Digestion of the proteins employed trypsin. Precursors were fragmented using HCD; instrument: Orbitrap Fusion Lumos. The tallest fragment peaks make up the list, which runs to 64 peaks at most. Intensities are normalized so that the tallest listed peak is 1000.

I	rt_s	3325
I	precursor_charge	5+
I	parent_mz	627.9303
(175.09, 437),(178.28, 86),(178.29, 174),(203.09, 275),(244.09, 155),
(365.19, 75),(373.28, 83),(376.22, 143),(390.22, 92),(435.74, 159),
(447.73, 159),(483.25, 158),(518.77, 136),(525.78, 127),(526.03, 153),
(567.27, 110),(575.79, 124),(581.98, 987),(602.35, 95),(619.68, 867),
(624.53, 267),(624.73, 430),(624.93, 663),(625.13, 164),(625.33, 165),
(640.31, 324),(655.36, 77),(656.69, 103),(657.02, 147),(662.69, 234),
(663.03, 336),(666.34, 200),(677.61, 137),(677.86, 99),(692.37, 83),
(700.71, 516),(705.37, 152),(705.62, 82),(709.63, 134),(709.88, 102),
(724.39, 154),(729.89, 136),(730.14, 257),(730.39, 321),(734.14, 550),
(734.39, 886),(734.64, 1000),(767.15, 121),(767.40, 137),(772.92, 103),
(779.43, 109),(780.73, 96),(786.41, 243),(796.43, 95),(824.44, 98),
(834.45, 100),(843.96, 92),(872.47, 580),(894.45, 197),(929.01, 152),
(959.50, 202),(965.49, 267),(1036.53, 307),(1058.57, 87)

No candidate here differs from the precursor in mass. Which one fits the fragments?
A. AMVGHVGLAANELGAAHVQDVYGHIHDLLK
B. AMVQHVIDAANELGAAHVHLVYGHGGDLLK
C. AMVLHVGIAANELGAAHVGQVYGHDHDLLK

The answer is AMVQHVIDAANELGAAHVHLVYGHGGDLLK, option B.

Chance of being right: 99%
Peak assignments: y17 3+ (581.98); y18 3+ (619.68); p-NH3 5+ iso2 (624.93); y17 2+ (872.47); y20 3+ (700.71); a2 (175.09); p-NH3 5+ iso1 (624.73); y19 3+ iso1 (663.03); b12 2+ (640.31); b10 (1036.53); b2 (203.09); p-NH3 5+ (624.53); b9 (965.49); y23 3+ (786.41); y19 3+ (662.69); y9 (959.50); b6 (666.34); b8 (894.45); p-NH3 5+ iso3 (625.13); b8 2+ (447.73); b9 2+ (483.25); internal-NE (244.09); y21 3+ (724.39); y18 2+ (929.01); b10 2+ (518.77); b11 2+ (575.79); b5 (567.27); b7 (779.43); y14 2+ (772.92); b22 3+ (780.73); y6 (602.35); y8 (796.43); b7 2+ (390.22); y16 2+ (843.96); y10 (1058.57); y3 (373.28); internal-VQH (365.19)